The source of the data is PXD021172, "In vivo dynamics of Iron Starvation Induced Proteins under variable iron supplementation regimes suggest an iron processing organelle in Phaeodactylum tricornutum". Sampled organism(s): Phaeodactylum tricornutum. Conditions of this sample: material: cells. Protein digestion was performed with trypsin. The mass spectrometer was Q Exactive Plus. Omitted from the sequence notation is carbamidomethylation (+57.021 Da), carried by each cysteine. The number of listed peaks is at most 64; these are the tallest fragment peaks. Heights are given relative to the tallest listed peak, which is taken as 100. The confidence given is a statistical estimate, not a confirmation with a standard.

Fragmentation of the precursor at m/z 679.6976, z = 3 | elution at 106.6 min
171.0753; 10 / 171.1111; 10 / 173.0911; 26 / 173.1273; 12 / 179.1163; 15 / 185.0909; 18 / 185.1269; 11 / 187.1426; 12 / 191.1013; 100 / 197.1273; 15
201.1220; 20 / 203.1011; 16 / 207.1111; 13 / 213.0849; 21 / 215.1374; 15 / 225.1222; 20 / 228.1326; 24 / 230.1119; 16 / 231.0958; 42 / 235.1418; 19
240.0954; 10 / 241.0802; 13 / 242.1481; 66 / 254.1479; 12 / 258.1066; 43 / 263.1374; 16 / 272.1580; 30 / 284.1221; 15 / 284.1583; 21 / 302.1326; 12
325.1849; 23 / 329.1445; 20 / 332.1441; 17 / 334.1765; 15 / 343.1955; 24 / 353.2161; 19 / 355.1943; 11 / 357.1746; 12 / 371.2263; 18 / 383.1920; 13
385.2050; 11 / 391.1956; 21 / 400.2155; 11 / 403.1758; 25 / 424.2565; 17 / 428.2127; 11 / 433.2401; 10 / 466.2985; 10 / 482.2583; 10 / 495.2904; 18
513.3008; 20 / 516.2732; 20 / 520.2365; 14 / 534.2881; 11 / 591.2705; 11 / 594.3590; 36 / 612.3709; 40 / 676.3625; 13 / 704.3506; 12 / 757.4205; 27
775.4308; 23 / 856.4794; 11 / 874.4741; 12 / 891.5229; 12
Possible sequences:
* LQTVAVYVQEALSTITETA 0.90
PTMs: none; Calculated monoisotopic mass: 2036.0678 Da; Bond coverage: 6 of 18; Residues whose order the peaks leave open: L1-Q2, V4-A5, V8-E17, T18-A19
Labelled peaks: 191.1013 = y(2); 242.1481 = b(2); 258.1066 = internal QE; 231.0958 = internal TE; 612.3709 = b(6); 594.3590 = b(6)-H2O; 272.1580 = internal TVA; 757.4205 = b(7)-H2O; 173.0911 = y(2)-H2O; 403.1758 = y(4)-H2O; 343.1955 = b(3); 228.1326 = internal VQ; 775.4308 = b(7); 325.1849 = b(3)-H2O; 391.1956 = internal YVQ; 213.0849 = internal TE-H2O; 513.3008 = b(5); 201.1220 = internal TV; 329.1445 = internal QEA; 225.1222 = b(2)-NH3; 235.1418 = internal VY-CO; 495.2904 = b(5)-H2O; 371.2263 = internal TVAV; 424.2565 = b(4)-H2O; 332.1441 = internal TET; 203.1011 = internal TE-CO; 263.1374 = internal VY; 230.1119 = internal QT; 334.1765 = internal AVY; 197.1273 = internal TI-H2O; 215.1374 = internal TI; 520.2365 = internal YVQE; 173.1273 = internal TV-CO; 254.1479 = internal TVA-H2O; 302.1326 = y(3)-H2O; 187.1426 = internal TI-CO; 357.1746 = internal VQE; 185.1269 = internal AL; 856.4794 = b(8)-H2O; 400.2155 = internal QTVA; 428.2127 = internal VQEA; 240.0954 = internal QE-H2O; 433.2401 = internal VAVY; 171.1111 = internal VA